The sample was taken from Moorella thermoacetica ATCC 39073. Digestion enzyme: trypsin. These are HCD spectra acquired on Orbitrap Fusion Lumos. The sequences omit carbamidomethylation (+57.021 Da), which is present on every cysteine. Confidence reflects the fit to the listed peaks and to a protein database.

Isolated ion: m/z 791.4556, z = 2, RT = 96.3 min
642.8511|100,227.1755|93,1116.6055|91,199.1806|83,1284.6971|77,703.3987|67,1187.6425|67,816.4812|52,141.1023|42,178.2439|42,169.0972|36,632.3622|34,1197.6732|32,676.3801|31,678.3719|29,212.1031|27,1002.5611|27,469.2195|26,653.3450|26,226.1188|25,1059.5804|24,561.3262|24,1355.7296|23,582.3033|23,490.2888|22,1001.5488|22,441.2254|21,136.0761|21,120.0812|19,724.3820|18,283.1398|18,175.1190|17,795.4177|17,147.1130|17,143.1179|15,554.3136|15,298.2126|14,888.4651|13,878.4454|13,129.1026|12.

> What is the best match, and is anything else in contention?
ILAPAGGWLAAATLEK (confidence 99%)

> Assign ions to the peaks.
147.1130 y1, 490.2888 y4, 561.3262 y5, 632.3622 y6, 703.3987 y7, 816.4812 y8, 1002.5611 y9, 1059.5804 y10, 1116.6055 y11, 1187.6425 y12, 1284.6971 y13, 642.8511 y13++, 1355.7296 y14, 678.3719 y14++, 227.1755 b2, 298.2126 b3, 129.1026 y1-H2O, 199.1806 a2, 141.1023 internal AP-CO, 169.0972 internal AP, 226.1188 internal PAG, 283.1398 internal PAGG, 469.2195 internal PAGGW, 582.3033 internal PAGGWL

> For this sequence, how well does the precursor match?
Error in ppm: +2.5 (calculated m/z 791.4536).

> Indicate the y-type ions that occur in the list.
y1, y4, y5, y6, y7, y8, y9, y10, y11, y12, y13 and y14.

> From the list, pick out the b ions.
b2 and b3.